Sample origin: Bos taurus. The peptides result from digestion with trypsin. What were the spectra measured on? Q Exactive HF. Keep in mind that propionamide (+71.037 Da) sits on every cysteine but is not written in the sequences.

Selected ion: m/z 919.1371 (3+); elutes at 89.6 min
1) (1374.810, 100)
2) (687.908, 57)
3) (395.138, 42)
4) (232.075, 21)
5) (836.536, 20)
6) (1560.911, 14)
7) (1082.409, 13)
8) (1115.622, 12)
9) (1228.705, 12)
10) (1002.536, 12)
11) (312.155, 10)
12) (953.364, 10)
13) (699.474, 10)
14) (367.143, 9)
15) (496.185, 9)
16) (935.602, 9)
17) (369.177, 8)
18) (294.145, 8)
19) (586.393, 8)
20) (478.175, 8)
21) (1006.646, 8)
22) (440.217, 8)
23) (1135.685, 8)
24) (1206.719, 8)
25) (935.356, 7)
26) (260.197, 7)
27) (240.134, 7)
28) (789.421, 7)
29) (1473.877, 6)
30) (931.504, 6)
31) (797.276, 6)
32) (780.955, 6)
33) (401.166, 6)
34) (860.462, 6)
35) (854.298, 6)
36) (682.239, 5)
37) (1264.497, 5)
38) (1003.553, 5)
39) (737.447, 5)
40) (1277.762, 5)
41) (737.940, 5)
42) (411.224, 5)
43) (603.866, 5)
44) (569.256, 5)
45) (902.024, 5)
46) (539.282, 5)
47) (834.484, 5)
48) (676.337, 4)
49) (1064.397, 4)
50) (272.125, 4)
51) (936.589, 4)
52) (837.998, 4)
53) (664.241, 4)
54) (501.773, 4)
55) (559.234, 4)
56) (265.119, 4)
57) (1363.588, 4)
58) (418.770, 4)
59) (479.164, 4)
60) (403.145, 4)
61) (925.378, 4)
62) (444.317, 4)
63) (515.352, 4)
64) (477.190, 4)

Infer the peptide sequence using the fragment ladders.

For the precursor at m/z 919.1371 in charge state 3+, the neutral mass is 2754.389 Da.

Reading from the C-terminal end, the y series starts at water plus a proton (19.018):
y2 260.197: +241.179 = a gap that may be K + L/I (this step gives no order)
y4 444.317: +184.120 = a gap that may be A + L/I (this step gives no order)
y5 515.352: +71.035 = A
y6 586.393: +71.041 = A
y7 699.474: +113.081 = L/I
y8 836.536: +137.062 = H
y9 935.602: +99.066 = V
y10 1006.646: +71.044 = A
y11 1135.685: +129.039 = E
y12 1206.719: +71.034 = A
y13 1277.762: +71.043 = A
y14 1374.810: +97.048 = P
y15 1473.877: +99.067 = V
y16 1560.911: +87.034 = S
Difference between MH+ and the last y ion: 1194.49 = an unresolved gap

Stepping through the b ions from the N-terminus, beginning from a proton (1.007):
b2 232.075: +231.068 = a gap that may be C(+71.04) + G (this step gives no order)
b3 395.138: +163.063 = Y
b4 496.185: +101.047 = T
b(n) 797.276: +301.091 = a gap that may be D + W (this step gives no order)
b(n) 854.298: +57.022 = G
b(n) 953.364: +99.066 = V
b(n) 1082.409: +129.045 = E

Joining the ladders at b 1082.409 and y 1560.911: 113.08 = L/I

These singly charged ions give only part of the sequence: <gap 231.068>YT<gap 301.091>GVELSVPAAEAVHLAA<gap 184.120><gap 241.179>. I and L are not distinguished.

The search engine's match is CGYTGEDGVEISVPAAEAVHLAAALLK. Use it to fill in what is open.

- C[+71.0371]G: calculated 231.068, observed 231.068
- GED: calculated 301.091, observed 301.091
- AL: calculated 184.121, observed 184.120
- LK: calculated 241.179, observed 241.179
Its calculated mass is 2754.390 Da, and the precursor gives 2754.389.

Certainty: 99%
Explained peaks: 260.20 [y2], 444.32 [y4], 515.35 [y5], 586.39 [y6], 699.47 [y7], 836.54 [y8], 418.77 [y8^2], 935.60 [y9], 1006.65 [y10], 1135.69 [y11], 1206.72 [y12], 603.87 [y12^2], 1277.76 [y13], 1374.81 [y14], 687.91 [y14^2], 1473.88 [y15], 737.45 [y15^2], 1560.91 [y16], 780.96 [y16^2], 902.02 [y18^2], 232.08 [b2], 395.14 [b3], 496.19 [b4], 797.28 [b7], 854.30 [b8], 953.36 [b9], 1082.41 [b10], 478.18 [b4-18], 664.24 [b6-18], 935.36 [b9-18], 1064.40 [b10-18], 1363.59 [b13-18], 367.14 [a3], 925.38 [a9], 240.13 [int(PAA)], 265.12 [int(YT)], 272.13 [int(DGV)], 369.18 [int(PAAE)], 401.17 [int(EDGV)], 403.15 [int(TGED)], 440.22 [int(PAAEA)], 539.28 [int(PAAEAV)]